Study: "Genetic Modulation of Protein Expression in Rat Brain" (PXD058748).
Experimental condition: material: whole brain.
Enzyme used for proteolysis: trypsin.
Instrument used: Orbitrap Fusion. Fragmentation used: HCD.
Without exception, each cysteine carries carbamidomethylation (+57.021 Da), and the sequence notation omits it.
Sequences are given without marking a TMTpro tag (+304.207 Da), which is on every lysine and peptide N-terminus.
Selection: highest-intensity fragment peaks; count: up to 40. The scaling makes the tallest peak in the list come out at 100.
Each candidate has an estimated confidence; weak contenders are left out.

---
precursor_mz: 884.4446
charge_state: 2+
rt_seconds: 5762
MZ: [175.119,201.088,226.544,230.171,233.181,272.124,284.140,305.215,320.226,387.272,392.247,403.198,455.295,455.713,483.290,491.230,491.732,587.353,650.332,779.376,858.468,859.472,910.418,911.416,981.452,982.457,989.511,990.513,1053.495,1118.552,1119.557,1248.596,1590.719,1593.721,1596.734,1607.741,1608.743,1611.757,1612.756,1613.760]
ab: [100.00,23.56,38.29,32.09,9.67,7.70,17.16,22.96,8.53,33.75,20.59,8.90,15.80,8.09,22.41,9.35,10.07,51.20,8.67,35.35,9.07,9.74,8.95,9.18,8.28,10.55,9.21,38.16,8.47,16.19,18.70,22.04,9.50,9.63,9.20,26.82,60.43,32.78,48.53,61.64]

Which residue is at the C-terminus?
R, arginine.

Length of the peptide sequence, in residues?
Its length is 13 residues.

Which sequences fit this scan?
SEEEMAAEAEVLR (99%)

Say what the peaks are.
- y(1), 175.119
- int(AAE), 272.124
- tag ion, 305.215
- y(3), 387.272
- b(1), 392.247
- y(5), 587.353
- b(3), 650.332
- b(4), 779.376
- y(8), 858.468
- y(8) isotope, 859.472
- b(5), 910.418
- b(5) isotope, 911.416
- b(6), 981.452
- y(9), 989.511
- y(10), 1118.552
- y(10) isotope, 1119.557

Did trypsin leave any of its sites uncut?
No missed cleavages.

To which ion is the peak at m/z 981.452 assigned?
The signal at m/z 981.452 is annotated b(6): the first 6 residues (SEEEMA), charge 1+.

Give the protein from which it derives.
Bis(5'-adenosyl)-triphosphatase (Fhit, Q9JIX3), residues 133 to 145.

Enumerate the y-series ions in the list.
y1, y3, y5, y8, y9 and y10.